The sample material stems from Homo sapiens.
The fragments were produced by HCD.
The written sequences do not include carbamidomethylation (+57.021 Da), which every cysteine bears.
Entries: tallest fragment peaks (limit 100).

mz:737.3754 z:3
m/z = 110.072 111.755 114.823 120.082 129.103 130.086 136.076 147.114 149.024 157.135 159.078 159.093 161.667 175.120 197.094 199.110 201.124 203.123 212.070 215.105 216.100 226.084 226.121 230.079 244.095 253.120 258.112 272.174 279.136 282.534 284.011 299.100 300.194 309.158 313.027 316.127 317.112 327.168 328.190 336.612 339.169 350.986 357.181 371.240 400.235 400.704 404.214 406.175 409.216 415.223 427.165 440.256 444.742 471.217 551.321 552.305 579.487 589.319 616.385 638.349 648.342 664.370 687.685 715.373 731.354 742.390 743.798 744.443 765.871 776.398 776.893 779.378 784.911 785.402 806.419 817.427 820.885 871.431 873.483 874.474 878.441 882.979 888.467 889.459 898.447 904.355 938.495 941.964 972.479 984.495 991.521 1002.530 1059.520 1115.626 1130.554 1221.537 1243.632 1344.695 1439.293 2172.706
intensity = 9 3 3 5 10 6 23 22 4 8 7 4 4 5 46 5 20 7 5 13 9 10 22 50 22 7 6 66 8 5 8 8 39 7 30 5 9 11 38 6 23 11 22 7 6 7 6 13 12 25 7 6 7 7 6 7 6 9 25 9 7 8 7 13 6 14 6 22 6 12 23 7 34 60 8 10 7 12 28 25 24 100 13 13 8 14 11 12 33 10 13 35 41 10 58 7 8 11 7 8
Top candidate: (ac)-TAISPEPQTLASTEQNEVPR
Match confidence: secure, 99%
Chemical formula: C93H152N26O36 | Calculated mass: 2209.0863 Da | Precursor mass error: +8.2 ppm | Explained intensity: 37% | Source protein: Zinc finger protein 483 (ZNF483, Q8TF39) | Location: 11-30 | Measured neutral mass: 2209.104 Da | Stretches of unproven order: T1-A2, P5-E6, P7-Q8, Q15-E17
Peak identities:
y1: 175.12
b2-H2O: 197.09
b2: 215.11
y2: 272.17
a3: 300.19
int. PQT-H2O: 309.16
int. PQT: 327.17
b3: 328.19
y3: 371.24
b4: 415.22
int. PQTL: 440.26
y6: 742.39
y14-H2O²⁺: 776.40
y14-NH3²⁺: 776.89
y14²⁺: 785.40
y7: 871.43
y16-H2O²⁺: 889.46
y16²⁺: 898.45
y17²⁺: 941.96
y8: 972.48
y9: 1059.52
y10: 1130.55
y11: 1243.63
y12: 1344.70